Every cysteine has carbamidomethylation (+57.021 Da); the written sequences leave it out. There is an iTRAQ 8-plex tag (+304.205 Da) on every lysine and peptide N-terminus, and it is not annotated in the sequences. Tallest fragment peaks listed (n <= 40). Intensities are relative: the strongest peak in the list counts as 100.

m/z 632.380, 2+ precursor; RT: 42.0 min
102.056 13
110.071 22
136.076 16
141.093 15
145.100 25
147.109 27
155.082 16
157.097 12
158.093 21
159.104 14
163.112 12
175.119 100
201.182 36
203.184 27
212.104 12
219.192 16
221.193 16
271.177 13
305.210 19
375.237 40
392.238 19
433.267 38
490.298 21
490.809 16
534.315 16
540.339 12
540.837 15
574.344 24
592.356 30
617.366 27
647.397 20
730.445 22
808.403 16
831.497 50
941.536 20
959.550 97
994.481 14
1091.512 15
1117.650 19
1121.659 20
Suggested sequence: QTILESIR
Estimated confidence: highly likely
Modified residues: only the fixed ones
Chemical formula: C48[13C]7H98N15[15N]O17
Calculated mass: 1262.7501 Da
Order taken from the database: L4-E5, S6-I7
What each peak is: 175.119 y1, 375.237 y3, 617.366 y5, 730.445 y6, 831.497 y7, 433.267 b1, 534.315 b2, 647.397 b3, 158.093 y1-17, 271.177 y2-17, 959.550 b6-17, 102.056 immonium E, 305.210 tag ion

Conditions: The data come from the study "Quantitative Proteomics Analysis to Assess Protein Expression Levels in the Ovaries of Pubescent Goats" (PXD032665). The sample derives from Capra hircus. Sample details: strain: Anhui white goat; material: ovary; itraq mix: prepubertal and pubertal ovaries. Digestion: trypsin. What were the spectra measured on? Q Exactive HF.